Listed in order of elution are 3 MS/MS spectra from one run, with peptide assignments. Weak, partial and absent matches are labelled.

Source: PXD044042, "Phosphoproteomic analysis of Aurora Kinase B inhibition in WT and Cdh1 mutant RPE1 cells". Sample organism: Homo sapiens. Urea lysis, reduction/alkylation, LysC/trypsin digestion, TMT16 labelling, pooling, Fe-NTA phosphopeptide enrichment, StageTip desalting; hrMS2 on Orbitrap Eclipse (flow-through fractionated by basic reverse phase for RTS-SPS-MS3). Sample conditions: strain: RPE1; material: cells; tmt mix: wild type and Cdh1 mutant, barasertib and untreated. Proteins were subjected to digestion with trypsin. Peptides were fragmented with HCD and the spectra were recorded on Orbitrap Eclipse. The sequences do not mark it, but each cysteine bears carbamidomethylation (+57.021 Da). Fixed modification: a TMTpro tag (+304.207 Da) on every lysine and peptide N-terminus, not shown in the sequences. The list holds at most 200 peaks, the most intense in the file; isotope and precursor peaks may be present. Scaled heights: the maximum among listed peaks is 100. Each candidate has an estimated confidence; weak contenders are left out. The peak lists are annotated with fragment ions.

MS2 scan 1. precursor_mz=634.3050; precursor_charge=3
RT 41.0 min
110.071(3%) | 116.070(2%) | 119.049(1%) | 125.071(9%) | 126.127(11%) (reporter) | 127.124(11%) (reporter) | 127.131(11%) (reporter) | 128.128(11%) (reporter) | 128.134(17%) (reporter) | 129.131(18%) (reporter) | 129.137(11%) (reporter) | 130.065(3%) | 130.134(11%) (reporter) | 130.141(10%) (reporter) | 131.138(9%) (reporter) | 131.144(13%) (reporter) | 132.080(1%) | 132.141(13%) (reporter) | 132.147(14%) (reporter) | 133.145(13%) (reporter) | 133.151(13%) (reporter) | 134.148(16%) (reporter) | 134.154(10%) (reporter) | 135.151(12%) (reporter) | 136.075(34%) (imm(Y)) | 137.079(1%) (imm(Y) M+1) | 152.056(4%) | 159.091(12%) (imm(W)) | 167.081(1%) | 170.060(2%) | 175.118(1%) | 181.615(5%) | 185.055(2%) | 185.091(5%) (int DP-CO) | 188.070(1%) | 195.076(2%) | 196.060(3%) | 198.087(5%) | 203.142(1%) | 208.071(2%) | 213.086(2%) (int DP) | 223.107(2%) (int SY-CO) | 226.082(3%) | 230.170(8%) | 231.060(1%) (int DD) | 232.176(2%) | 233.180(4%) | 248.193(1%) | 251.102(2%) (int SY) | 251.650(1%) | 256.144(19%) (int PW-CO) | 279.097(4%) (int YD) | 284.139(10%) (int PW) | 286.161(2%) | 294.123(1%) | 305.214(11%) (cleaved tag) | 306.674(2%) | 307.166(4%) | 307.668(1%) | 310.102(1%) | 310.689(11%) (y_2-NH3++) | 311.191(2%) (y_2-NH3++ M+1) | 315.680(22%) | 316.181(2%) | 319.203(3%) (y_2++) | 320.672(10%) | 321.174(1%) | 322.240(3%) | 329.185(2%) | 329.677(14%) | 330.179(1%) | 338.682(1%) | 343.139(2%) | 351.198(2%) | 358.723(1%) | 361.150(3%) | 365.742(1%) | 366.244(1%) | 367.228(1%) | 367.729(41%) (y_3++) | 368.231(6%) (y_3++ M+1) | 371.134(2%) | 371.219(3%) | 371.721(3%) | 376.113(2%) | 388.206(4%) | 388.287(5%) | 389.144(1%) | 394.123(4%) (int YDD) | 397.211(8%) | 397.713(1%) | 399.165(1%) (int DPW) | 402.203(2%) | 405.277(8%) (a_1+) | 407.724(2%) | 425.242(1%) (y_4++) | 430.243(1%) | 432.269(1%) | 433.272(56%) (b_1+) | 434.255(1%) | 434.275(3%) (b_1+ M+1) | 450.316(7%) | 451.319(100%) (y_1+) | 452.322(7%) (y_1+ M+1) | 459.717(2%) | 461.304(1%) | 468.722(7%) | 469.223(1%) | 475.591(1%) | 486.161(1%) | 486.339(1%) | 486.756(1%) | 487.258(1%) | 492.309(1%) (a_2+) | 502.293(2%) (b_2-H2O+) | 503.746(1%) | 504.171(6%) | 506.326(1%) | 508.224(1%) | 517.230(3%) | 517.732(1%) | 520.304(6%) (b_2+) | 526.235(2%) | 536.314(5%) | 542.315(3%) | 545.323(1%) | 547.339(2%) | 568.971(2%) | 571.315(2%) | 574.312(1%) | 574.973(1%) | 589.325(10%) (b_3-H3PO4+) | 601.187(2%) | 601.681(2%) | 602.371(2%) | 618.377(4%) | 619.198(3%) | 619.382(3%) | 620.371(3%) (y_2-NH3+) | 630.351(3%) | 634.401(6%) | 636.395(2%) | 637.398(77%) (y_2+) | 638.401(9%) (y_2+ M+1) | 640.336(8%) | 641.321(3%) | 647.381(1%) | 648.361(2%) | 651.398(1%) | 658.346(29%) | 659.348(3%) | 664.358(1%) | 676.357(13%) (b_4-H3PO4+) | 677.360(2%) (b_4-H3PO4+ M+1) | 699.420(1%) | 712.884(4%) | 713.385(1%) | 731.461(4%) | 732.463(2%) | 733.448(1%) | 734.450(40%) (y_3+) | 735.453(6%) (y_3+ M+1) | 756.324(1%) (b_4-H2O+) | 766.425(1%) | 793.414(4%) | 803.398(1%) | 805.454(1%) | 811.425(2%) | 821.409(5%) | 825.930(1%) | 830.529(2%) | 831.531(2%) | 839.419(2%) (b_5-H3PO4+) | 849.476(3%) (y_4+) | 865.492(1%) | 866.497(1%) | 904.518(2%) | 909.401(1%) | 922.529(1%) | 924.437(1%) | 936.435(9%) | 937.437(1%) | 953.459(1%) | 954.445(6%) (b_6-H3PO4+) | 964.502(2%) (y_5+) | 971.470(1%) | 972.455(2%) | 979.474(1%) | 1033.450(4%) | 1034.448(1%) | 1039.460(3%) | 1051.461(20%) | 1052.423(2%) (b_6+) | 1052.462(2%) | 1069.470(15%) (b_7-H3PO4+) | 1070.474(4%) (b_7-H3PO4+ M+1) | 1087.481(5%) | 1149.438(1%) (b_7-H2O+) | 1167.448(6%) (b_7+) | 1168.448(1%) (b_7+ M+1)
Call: QSS[Phospho]SYDDPWK
P(correct): 80%
Other candidates: QSSS[Phospho]YDDPWK - 20%
These differ only in where the modification sits.

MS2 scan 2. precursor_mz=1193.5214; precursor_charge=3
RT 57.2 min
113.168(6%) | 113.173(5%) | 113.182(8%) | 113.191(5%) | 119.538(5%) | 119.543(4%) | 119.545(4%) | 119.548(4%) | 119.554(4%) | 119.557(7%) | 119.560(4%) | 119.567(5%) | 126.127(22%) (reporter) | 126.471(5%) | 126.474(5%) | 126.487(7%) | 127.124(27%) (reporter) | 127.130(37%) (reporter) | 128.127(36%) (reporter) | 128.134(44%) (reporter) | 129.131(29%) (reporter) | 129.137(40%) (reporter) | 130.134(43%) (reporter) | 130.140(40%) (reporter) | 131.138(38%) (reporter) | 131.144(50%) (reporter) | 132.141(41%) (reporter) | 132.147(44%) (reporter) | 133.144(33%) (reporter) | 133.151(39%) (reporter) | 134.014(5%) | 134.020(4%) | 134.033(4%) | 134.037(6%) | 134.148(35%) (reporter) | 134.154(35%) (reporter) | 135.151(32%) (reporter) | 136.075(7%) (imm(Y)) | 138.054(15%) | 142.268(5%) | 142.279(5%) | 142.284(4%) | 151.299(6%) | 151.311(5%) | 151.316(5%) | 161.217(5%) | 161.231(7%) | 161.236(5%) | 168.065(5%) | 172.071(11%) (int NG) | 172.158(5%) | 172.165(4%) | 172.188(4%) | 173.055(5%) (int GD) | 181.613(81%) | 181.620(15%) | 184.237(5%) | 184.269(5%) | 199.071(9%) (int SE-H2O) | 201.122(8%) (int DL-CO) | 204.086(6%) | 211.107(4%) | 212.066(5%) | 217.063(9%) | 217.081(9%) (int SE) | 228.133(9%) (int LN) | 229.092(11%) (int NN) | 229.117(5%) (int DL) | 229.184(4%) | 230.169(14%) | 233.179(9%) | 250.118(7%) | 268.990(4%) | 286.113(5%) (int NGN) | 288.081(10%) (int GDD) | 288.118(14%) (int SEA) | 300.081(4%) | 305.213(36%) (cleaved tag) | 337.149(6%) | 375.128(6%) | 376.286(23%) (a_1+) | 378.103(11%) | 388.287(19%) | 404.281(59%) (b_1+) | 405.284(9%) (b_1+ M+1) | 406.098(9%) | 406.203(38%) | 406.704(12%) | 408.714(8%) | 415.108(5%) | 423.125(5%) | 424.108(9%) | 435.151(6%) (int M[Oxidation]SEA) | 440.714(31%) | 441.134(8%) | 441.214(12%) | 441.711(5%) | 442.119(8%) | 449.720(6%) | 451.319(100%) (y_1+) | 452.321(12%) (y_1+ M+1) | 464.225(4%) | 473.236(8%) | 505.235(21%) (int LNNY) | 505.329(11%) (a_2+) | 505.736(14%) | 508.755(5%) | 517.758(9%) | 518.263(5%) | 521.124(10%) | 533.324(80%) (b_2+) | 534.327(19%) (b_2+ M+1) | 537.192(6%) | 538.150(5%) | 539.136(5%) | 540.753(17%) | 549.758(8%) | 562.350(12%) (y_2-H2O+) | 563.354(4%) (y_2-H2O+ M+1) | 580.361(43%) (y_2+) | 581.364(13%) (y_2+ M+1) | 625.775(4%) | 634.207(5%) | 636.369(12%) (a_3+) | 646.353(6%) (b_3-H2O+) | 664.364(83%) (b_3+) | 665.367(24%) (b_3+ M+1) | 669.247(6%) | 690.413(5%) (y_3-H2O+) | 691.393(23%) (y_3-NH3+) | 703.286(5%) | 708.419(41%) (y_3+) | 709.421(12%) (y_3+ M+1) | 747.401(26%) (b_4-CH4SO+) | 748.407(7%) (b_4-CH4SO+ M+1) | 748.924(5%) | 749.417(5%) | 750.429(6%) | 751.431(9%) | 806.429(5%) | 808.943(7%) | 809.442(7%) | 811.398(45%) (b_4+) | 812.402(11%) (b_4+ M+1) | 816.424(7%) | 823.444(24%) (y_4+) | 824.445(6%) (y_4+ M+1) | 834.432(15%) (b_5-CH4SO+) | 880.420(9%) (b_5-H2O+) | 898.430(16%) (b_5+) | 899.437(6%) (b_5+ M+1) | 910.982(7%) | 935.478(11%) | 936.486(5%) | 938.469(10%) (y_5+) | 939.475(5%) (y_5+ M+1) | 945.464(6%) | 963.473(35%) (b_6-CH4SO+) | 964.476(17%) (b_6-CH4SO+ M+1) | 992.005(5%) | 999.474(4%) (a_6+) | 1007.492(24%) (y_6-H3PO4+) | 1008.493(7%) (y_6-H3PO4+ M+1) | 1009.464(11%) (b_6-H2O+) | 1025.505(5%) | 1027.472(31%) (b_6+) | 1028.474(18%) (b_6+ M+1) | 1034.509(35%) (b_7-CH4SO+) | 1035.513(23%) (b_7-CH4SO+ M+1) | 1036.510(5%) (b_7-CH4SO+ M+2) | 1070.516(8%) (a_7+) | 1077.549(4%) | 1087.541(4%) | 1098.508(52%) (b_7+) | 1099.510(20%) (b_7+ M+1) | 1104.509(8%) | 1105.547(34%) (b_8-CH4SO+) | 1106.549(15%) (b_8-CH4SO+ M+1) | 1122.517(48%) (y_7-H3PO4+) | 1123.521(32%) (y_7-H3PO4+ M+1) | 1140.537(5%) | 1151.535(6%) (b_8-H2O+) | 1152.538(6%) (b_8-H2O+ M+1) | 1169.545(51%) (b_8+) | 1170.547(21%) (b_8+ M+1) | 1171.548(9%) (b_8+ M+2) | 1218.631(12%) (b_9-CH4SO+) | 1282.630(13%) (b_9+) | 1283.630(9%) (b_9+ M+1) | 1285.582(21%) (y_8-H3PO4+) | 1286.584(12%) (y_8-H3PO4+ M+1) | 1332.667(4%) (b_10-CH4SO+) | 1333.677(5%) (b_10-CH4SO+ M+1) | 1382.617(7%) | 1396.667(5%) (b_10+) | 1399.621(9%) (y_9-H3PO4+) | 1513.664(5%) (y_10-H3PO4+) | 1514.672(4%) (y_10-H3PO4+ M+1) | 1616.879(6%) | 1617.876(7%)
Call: VEMM[Oxidation]SEAALNGNGDDLNNYDS[Phospho]DDQEK
P(correct): 99%
Chemical formula: C130[13C]14H227N34[15N]4O61PS2; Monoisotopic mass: 3577.5359 Da

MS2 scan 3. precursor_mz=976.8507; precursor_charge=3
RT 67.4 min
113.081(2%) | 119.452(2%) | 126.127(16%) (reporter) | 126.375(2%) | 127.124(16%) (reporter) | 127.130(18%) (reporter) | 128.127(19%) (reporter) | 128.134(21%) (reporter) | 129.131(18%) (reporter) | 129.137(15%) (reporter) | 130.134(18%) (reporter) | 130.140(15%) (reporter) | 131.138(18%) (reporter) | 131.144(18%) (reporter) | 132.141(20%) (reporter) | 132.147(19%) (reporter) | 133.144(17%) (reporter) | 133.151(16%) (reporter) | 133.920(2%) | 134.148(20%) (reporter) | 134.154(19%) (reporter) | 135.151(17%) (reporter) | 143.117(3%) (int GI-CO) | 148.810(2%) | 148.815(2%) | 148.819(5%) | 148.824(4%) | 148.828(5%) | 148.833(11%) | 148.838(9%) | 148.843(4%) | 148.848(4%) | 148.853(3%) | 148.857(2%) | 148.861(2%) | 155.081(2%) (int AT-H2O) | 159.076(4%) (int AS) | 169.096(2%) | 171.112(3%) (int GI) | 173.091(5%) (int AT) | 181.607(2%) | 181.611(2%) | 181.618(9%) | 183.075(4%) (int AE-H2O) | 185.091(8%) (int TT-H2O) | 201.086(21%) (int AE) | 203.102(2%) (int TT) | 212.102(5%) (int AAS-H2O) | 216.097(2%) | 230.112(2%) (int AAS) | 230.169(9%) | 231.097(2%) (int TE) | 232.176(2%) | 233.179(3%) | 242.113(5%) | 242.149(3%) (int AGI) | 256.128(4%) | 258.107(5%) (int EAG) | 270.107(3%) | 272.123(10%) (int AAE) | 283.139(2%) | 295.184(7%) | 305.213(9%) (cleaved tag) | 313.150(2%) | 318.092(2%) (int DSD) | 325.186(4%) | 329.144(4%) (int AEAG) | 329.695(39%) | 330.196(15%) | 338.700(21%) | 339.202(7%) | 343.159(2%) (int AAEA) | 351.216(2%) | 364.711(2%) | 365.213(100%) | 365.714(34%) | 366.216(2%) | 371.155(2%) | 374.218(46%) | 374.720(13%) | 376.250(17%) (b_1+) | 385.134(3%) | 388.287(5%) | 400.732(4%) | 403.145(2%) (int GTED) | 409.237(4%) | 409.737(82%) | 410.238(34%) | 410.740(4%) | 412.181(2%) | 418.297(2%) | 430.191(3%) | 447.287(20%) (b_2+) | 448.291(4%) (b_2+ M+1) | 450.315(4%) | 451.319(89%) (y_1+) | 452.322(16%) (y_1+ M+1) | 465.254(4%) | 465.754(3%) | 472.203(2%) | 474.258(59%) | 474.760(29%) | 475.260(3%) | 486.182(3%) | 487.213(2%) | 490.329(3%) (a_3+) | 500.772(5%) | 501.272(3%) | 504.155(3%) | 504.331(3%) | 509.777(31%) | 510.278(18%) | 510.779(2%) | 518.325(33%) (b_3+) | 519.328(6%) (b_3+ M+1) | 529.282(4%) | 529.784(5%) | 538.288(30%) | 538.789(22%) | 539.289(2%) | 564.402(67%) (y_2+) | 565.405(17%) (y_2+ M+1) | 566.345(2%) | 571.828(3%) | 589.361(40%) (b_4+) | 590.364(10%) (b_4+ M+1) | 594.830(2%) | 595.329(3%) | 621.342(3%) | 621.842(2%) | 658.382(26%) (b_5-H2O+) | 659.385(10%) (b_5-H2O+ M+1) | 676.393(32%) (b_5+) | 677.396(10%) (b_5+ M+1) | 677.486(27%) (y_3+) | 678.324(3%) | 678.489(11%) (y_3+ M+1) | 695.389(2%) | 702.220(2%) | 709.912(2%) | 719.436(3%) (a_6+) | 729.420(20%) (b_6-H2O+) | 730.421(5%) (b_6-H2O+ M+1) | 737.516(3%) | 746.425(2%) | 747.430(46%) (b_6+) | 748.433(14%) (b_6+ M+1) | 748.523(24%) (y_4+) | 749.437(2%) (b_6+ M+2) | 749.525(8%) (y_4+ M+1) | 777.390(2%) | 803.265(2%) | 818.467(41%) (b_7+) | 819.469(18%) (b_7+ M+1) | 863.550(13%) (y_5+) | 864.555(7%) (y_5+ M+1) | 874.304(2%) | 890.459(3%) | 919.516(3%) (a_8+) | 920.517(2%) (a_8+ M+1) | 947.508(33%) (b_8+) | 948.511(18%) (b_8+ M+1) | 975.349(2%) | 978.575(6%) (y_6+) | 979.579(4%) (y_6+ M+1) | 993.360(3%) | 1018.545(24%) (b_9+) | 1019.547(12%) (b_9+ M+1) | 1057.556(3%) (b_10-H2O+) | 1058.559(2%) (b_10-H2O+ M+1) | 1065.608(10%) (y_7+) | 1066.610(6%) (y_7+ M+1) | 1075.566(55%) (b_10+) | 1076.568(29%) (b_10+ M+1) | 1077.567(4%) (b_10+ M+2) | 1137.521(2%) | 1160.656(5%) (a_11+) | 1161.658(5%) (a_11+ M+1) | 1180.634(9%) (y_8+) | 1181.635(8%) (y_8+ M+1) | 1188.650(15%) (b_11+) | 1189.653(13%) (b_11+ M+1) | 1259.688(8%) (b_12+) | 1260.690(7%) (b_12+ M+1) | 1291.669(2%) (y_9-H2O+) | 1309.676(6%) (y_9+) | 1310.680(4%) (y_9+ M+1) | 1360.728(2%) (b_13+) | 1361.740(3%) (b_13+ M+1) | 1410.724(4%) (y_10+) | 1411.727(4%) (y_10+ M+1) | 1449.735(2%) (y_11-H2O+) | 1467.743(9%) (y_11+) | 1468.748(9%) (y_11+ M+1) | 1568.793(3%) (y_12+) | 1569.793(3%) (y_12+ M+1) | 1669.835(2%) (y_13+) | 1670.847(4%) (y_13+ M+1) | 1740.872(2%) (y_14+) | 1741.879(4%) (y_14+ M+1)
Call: AAAASAAEAGIATTGTEDSDDALLK
P(correct): 99%
Chemical formula: C111[13C]14H208N28[15N]4O47; Monoisotopic mass: 2927.5221 Da